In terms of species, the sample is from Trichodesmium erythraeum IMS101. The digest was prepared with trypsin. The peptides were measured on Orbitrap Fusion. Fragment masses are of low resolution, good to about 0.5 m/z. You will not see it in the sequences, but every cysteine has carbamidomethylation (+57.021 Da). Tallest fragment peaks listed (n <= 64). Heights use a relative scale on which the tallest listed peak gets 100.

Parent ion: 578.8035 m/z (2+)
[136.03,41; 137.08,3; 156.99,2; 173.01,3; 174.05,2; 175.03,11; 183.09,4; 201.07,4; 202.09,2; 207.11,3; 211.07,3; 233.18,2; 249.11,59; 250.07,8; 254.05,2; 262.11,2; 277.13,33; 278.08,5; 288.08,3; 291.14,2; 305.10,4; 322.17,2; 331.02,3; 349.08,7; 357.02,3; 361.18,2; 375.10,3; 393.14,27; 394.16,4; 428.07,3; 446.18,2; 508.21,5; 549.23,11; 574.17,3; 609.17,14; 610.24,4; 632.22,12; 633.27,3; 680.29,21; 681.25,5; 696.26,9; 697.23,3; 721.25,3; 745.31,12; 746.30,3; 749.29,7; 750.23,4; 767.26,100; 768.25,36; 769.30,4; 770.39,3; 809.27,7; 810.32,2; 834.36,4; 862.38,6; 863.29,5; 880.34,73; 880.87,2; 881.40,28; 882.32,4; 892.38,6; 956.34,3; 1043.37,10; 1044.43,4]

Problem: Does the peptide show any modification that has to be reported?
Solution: No, none.

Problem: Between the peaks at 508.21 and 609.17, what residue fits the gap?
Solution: Gap of 100.96 observed, consistent with residue mass 101.05 for threonine (T).

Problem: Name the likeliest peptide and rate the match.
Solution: LYISATDAFR
Estimated confidence: 0.99

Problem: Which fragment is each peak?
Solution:
- y7, 767.26
- y8, 880.34
- a2, 249.11
- imm(Y), 136.03
- y7 13C, 768.25
- b2, 277.13
- y3, 393.14
- y6, 680.29
- y5, 609.17
- b6-NH3, 632.22
- y1, 175.03
- y9, 1043.37
- y7-H2O, 749.29
- y8-H2O, 862.38
- y6 13C, 681.25
- y4, 508.21
- y5 13C, 610.24
- y3 13C, 394.16
- y9 13C, 1044.43
- b6-NH3 13C, 633.27
- y1-H2O, 156.99
- y2, 322.17

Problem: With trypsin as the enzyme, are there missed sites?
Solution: Missed cleavages: none.

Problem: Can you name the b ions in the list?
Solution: b2.

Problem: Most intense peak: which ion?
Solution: m/z 767.26 is identified as y7, representing the last 7 residues (SATDAFR), charge 1+.